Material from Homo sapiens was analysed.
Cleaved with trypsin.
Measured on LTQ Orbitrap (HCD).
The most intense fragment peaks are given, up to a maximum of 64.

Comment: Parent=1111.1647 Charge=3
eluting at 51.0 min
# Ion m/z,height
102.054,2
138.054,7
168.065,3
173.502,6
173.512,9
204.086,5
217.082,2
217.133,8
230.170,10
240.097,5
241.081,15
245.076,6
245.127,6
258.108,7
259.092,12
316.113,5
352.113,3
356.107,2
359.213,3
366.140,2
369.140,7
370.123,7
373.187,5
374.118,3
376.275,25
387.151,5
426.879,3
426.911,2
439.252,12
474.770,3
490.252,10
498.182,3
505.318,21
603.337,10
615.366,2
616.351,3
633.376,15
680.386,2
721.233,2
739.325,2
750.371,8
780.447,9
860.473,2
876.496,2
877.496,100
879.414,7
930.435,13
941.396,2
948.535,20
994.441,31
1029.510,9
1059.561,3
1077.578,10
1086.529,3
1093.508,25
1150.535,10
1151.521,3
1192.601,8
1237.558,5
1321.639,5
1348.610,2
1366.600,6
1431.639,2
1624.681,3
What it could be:
- (tmt)-EMLM(ox)EDVGSEEEQEEEDEAPFQEK(tmt) [99%]
Mods: a TMT 6/10/11-plex tag on the N-terminus, oxidation on M4 and a TMT 6/10/11-plex tag on K24
Theoretical neutral mass: 3330.4685 Da
Mass error: +1.1 ppm
Explained intensity: 85%
From protein: Nuclear ubiquitous casein and cyclin-dependent kinase substrate 1 (NUCKS1, Q9H1E3)
Location: 105-128
Fragment annotation:
immonium E	102.054
internal SE	217.082
internal PF-CO	217.133
intact tag	230.170
internal EQ-H2O	240.097
internal EE-H2O	241.081
internal ED	245.076
internal PF	245.127
internal EQ	258.108
internal EE	259.092
internal DEA	316.113
internal EED-H2O	356.107
b1	359.213
internal EEQ-H2O	369.140
internal PFQ	373.187
internal EED	374.118
y1	376.275
internal EEQ	387.151
y5++	439.252
y6++	474.770
b2	490.252
y2	505.318
b3	603.337
y3-H2O	615.366
y3-NH3	616.351
y3	633.376
b4	750.371
y4	780.447
y5-NH3	860.473
y5	877.496
b5	879.414
y6	948.535
b6	994.441
b7-CH4SO	1029.510
y7-H2O	1059.561
y7	1077.578
b8-CH4SO	1086.529
b7	1093.508
b8	1150.535
y8	1192.601
b9	1237.558
y9	1321.639
b10	1366.600
b12	1624.681